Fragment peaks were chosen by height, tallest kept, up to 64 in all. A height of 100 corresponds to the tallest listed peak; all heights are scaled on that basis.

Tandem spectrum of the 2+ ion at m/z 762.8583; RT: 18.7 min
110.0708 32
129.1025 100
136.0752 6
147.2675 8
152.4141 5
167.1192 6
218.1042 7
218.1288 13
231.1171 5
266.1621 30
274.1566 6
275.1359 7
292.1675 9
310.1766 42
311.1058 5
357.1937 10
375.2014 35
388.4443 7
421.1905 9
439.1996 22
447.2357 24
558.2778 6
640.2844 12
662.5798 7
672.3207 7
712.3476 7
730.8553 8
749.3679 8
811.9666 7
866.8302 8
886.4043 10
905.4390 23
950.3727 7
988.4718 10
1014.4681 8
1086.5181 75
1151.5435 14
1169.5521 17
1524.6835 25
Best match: KYM(+15.99)PYNHQHKY (confidence 99%)
Mods: oxidation on M3
Elemental formula: C70H97N19O18S
Calculated monoisotopic mass: 1523.6980 Da
Share of listed intensity explained: 53%
Backbone bonds with an ion: 6 of 10
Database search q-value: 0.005
From protein: Acyl-CoA (8-3)-desaturase (FADS1, O60427)
Protein positions: 255-265
Taxon: Homo sapiens
Ions assigned: y8 = 1086.5181; y2 = 310.1766; b3-CH4SO = 375.2014; H immonium = 110.0708; y3 = 447.2357; b3 = 439.1996; y9-CH4SO = 1169.5521; b9-CH4SO = 1151.5435; int PYNHQ = 640.2844; b2 = 292.1675; b3-H2O = 421.1905; b6-CH4SO = 749.3679; precursor-CH4SO(2+) = 730.8553; b2-NH3 = 275.1359; b10(2+) = 672.3207; y5 = 712.3476; Y immonium = 136.0752; y4-NH3 = 558.2778; b2-H2O = 274.1566

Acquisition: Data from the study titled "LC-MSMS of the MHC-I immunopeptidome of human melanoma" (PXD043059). The sample comes from Homo sapiens. Recorded for this sample: extract: MHC class I immunoprecipitated peptides. No protease was used to prepare these peptides. Acquired on orbitrap.